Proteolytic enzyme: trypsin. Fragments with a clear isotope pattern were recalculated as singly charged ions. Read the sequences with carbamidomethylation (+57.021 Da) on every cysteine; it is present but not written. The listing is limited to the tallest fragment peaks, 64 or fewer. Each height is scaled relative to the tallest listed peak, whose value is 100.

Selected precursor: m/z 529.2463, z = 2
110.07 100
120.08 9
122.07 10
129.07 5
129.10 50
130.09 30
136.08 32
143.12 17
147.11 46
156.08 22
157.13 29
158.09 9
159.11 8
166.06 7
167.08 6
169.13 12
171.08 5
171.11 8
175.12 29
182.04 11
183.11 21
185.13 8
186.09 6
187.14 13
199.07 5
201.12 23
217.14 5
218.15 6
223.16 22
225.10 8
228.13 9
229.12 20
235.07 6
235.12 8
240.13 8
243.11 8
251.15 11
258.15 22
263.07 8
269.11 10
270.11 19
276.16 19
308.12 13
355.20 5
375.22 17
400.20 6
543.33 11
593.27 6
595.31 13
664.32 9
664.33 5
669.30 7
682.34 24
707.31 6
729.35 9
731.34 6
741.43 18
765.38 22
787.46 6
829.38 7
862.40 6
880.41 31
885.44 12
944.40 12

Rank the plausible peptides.
- LDM[Oxidation]SGYVEK 99%

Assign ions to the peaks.
y1-H2O 129.10, y1-NH3 130.09, imm Y 136.08, y1 147.11, a2 201.12, b2 229.12, y2-H2O 258.15, y2 276.16, internal SGY 308.12, y3 375.22, y5 595.31, y6-H2O 664.33, y6 682.34, y7-CH4SO 765.38, y7 829.38, y8-CH4SO 880.41, y8 944.40

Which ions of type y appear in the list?
y1, y2, y3, y5, y6, y7 and y8.

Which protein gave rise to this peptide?
ubiquitinyl hydrolase 1 (LOC118275880, A0A9R0DQ80, Spodoptera frugiperda), residues 1997 to 2005 (not unique: other genes encoding it, 2).

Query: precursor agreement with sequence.
The calculated m/z equals 529.2472; accordingly, the error equals -1.6 ppm.